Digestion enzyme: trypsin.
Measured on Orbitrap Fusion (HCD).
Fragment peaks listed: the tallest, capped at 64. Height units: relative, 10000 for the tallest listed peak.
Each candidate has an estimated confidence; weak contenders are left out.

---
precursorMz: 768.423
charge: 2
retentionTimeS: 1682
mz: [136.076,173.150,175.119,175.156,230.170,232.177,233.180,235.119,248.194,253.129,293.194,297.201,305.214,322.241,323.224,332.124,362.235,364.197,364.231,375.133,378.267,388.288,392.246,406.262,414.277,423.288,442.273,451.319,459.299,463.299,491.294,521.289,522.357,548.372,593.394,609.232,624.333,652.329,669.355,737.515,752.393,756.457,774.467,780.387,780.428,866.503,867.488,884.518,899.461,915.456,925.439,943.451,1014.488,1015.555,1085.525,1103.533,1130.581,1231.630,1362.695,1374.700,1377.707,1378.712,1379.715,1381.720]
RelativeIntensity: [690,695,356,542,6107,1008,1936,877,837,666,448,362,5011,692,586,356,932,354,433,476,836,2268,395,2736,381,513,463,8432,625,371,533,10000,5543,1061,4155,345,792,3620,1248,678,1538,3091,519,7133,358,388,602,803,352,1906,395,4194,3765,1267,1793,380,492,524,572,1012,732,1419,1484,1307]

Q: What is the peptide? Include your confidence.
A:
* (+304.21)-TDMQYAAK(+304.21) [99%]

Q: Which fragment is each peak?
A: {"521.289": "b2", "451.319": "y1", "780.387": "b4", "522.357": "y2", "305.214": "intact tag", "943.451": "b5", "593.394": "y3", "1014.488": "b6", "652.329": "b3", "756.457": "y4", "406.262": "b1", "915.456": "a5", "1085.525": "b7", "752.393": "a4", "1015.555": "y6", "378.267": "a1", "884.518": "y5", "624.333": "a3", "136.076": "immonium Y", "867.488": "y5-NH3", "1130.581": "y7", "375.133": "DMQ internal", "925.439": "b5-H2O"}

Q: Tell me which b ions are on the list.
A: b1, b2, b3, b4, b5, b6 and b7.

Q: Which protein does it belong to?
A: DnaJ homolog subfamily B member 14 (Dnajb14, A6HW09), residues 338 to 345.

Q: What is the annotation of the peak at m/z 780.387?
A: Assignment for m/z 780.387: b4, i.e. the first 4 residues (TDMQ), charge 1+.

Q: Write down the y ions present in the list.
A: y1, y2, y3, y4, y5, y6 and y7.